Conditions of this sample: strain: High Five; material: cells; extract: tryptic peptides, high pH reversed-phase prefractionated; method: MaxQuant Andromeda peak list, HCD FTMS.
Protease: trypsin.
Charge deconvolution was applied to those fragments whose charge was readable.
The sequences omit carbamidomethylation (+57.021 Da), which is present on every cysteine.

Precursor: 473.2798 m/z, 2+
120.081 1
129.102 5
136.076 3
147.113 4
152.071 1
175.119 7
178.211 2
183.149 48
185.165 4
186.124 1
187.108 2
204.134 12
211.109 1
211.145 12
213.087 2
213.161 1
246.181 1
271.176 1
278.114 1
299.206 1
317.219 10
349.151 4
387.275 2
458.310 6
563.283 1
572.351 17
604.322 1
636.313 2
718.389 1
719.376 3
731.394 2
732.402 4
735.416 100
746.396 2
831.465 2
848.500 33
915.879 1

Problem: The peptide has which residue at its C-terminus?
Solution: R, that is, arginine.

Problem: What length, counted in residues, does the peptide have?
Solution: Length: 8 residues.

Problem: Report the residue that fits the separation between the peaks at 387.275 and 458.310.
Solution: Taking the difference yields 71.035, in agreement with alanine (A), residue mass 71.037.

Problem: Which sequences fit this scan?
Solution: PIYNAVIR 99%

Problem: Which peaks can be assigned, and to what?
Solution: 136.08 immonium Y; 175.12 y1+; 183.15 a2+; 185.17 internal-VI-CO; 211.15 b2+; 213.16 internal-VI; 271.18 y2-NH3+; 278.11 internal-YN; 349.15 internal-YNA; 387.28 y3+; 458.31 y4+; 572.35 y5+; 718.39 y6-NH3+; 735.42 y6+; 831.47 y7-NH3+; 848.50 y7+

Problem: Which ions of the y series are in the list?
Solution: y1, y3, y4, y5, y6 and y7.

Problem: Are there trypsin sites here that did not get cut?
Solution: None present.

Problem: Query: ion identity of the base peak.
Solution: The ion observed at m/z 735.416 is y6+. It represents the last 6 residues (YNAVIR), charge 1+.

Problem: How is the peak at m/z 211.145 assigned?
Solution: The peak at m/z 211.145 belongs to b2+, i.e. the first 2 residues (PI), charge 1+.